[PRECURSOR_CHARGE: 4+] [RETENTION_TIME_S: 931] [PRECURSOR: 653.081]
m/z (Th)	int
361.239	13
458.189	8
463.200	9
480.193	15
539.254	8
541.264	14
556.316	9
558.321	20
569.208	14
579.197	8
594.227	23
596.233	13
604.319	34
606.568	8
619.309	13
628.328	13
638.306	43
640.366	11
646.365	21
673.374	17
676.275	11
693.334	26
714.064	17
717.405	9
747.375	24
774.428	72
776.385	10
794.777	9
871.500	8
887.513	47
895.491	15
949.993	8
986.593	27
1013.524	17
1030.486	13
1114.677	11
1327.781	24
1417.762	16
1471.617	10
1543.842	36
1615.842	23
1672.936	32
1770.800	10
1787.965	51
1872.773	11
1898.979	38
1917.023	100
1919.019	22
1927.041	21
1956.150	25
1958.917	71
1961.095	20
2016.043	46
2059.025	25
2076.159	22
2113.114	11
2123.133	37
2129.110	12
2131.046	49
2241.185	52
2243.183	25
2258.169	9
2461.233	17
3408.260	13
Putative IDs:
1) MGYQNVEDEAETKKVLGLQDTIK [0.99]
Mods: none; Formula: C112H185N29O40S; Backbone bonds with an ion: 13 of 22; Protein's organism: Mus musculus; Precursor neutral mass: 2608.295 Da
Annotated peaks: 1917.023 (y17) | 774.428 (y7) | 2241.185 (y20-NH3) | 1787.965 (y16) | 887.513 (y8) | 2016.043 (y18) | 1898.979 (y17-H2O) | 604.319 (y5) | 1672.936 (y15) | 986.593 (y9) | 594.227 (b5) | 558.321 (y15+++) | 2461.233 (y22-NH3) | 480.193 (b4) | 361.239 (y3) | 676.275 (b6-NH3) | 1114.677 (y10) | 2113.114 (y19-NH3) | 717.405 (y6) | 2258.169 (y20) | 949.993 (y17-H2O++)

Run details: Origin (species): Mus musculus. Enzyme: none (no digestion step). The experiment used timsTOF Pro as its mass spectrometer.